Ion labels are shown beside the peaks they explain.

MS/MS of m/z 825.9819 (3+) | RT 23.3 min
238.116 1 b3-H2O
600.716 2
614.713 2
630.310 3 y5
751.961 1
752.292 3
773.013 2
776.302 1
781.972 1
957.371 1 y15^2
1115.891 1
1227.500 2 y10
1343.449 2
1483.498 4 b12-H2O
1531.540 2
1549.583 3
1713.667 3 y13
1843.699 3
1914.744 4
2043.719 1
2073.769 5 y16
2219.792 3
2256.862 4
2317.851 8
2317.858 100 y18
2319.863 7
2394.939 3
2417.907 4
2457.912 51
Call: GTPM[Oxidation]C[Carbamidomethyl]AEYC[Carbamidomethyl]YHDGQC[Carbamidomethyl]PEEQK
Estimated confidence: 90%
Modifications: oxidation on M4, carbamidomethylation on C5, carbamidomethylation on C9 and carbamidomethylation on C15
Theoretical neutral mass: 2474.9236 Da
Precursor error: +0.1 ppm
Matched intensity: 52%
Cleavages seen: 6 of 19
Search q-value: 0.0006
Observed mass: 2474.924 Da
Order taken from the database: G1-T2, P3-M4, A6-E7, Y8-Y10, H11-C15, P16-K20

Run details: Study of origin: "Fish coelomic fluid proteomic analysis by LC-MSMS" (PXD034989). The proteins underwent trypsin digestion. Mass spectrometer: timsTOF Pro.